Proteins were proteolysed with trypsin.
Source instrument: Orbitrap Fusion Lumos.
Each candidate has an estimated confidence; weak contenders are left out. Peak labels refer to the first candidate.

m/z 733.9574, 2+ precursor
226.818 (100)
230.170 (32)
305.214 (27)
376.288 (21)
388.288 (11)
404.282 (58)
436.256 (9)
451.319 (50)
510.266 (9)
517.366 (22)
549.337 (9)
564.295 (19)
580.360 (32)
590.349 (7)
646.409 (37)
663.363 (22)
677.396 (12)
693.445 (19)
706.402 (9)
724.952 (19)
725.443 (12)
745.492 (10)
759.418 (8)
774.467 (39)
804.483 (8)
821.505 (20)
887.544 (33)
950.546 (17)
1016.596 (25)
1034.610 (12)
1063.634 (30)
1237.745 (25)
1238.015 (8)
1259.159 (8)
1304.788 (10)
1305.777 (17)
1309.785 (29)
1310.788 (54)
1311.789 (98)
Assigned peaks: 451.319 -> y1, 580.360 -> y2, 693.445 -> y3, 821.505 -> y4, 950.546 -> y5, 1063.634 -> y6, 404.282 -> b1, 517.366 -> b2, 646.409 -> b3, 774.467 -> b4, 887.544 -> b5, 1016.596 -> b6, 804.483 -> y4-NH3, 376.288 -> a1, 724.952 -> precursor-H2O++, 725.443 -> precursor-NH3++, 305.214 -> tag ion
Best hit: [TMTpro]-VLEQIEK[TMTpro] - 99%
Modifications: a TMTpro tag on the N-terminus and a TMTpro tag on K7
Formula: C54[13C]14H117N11[15N]4O19
Calculated monoisotopic mass: 1465.9001 Da
Error: +0.1 ppm
Backbone bonds with an ion: 6 of 6
Measured neutral mass: 1465.900 Da
Order not fixed by the main ion series: none